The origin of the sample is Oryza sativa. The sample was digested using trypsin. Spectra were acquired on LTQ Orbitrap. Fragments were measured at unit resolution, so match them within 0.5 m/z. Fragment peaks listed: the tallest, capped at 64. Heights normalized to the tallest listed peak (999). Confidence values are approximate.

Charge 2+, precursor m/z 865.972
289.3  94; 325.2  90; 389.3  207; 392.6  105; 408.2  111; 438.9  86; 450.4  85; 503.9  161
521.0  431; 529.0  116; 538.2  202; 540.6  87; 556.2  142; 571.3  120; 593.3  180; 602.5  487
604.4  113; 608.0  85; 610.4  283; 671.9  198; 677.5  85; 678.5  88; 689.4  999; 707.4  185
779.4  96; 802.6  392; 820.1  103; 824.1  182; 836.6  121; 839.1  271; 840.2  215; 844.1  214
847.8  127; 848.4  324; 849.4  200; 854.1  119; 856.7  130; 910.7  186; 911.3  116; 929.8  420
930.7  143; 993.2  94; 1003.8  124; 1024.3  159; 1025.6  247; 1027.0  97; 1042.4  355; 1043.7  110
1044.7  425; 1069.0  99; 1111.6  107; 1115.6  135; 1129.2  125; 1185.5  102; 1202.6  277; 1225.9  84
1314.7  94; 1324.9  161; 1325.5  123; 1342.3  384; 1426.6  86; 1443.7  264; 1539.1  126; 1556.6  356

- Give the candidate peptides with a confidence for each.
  {"GVC[+57.0215]VLSANGAISNVTLR": 0.99}

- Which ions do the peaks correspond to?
  289.3 = a3; 389.3 = y3; 602.5 = y5; 689.4 = y6; 802.6 = y7; 911.3 = b10-H2O; 1025.6 = b11-NH3; 1042.4 = b11; 1044.7 = y10; 1111.6 = b12-H2O; 1115.6 = y11; 1185.5 = y12-NH3; 1202.6 = y12; 1443.7 = b15; 1556.6 = b16